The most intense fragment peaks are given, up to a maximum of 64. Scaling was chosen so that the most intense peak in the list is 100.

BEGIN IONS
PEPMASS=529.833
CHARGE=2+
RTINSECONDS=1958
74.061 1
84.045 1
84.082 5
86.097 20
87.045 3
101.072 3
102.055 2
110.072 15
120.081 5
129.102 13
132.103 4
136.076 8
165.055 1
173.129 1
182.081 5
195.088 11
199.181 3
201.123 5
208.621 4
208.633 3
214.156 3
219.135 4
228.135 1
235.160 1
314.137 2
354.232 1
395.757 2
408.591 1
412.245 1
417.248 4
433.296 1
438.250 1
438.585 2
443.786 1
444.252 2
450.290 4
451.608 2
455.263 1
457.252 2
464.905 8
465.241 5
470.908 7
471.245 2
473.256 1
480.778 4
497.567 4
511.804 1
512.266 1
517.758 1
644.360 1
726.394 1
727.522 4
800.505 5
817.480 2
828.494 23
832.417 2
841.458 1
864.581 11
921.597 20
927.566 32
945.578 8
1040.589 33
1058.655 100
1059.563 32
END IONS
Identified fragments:
y1+ +L	132.103
y6+	727.522
y7+ +H	864.581
y8+ +G	921.597
b2+ +HG	195.088
b7+	828.494
b8+ +V	927.566
b3-H2O+	314.137
a7+	800.505
parent+	1058.655
imm(K-NH3)	84.082
imm(L/I)	86.097
imm(H)	110.072
Shortlist:
* HGHKRIVVL, probability 0.99
PTMs: none
Formula: C48H83N17O10
Theoretical neutral mass: 1057.6509 Da
Matched intensity: 54%
Bonds covered: 5 of 8
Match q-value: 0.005
From protein: Meiosis regulator and mRNA stability factor 1 (MARF1, Q9Y4F3)
Protein positions: 1549-1557
Order taken from the database: K4-V7

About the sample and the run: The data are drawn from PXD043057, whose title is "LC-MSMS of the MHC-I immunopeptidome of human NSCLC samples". Sample source (organism): Homo sapiens. Sample conditions: material: lung tumor tissue; clinical group: non-small cell lung carcinoma; extract: MHC class I immunoprecipitation (W6/32), eluted peptides. Protease: none. Spectra were acquired on orbitrap.